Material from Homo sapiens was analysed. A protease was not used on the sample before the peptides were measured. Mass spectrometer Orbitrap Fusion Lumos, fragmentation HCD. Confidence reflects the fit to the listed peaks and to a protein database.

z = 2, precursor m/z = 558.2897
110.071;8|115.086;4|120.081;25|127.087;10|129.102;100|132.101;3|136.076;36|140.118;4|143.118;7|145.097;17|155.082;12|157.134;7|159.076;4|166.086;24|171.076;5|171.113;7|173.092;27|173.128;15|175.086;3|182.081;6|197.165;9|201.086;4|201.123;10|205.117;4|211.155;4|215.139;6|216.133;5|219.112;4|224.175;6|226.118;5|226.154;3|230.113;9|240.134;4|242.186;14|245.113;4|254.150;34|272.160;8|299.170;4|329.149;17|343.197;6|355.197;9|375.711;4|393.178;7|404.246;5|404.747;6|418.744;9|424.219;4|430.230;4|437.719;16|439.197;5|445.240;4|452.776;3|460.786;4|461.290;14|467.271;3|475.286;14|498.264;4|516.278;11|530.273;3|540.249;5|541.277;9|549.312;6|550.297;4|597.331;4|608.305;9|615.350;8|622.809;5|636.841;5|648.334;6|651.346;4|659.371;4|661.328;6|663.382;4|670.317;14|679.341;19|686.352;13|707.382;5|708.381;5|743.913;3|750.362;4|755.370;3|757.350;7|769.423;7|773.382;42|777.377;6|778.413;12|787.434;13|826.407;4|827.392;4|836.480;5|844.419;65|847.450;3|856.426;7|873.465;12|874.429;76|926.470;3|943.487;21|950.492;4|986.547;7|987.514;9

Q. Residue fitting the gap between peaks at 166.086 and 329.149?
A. Gap 163.063: tyrosine (Y), residue mass 163.063.

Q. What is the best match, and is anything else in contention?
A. ATVASKTQYF, 99%

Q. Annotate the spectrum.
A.
166.086 y1 +F
329.149 y2 +Y
686.352 y5 +KTQ
773.382 y6 +S
844.419 y7 +A
943.487 y8 +V
173.092 b2 +AT
272.160 b3 +V
343.197 b4 +A
430.230 b5 +S
659.371 b7 +KT
787.434 b8 +Q
950.492 b9 +Y
439.197 y3-H2O
540.249 y4-H2O
755.370 y6-H2O
826.407 y7-H2O
827.392 y7-NH3
926.470 y8-NH3
155.082 b2-H2O
254.150 b3-H2O
769.423 b8-H2O
145.097 a2
393.178 int(TQY)
445.240 int(SKTQ)
120.081 F immonium
136.076 Y immonium
Likely co-fragmented peptide: KLPEKWESV, charge 2, m/z 558.31; its peaks: y2 205.117, b2 242.186, y5 648.334, y6 777.377, y7 874.429, y8 987.514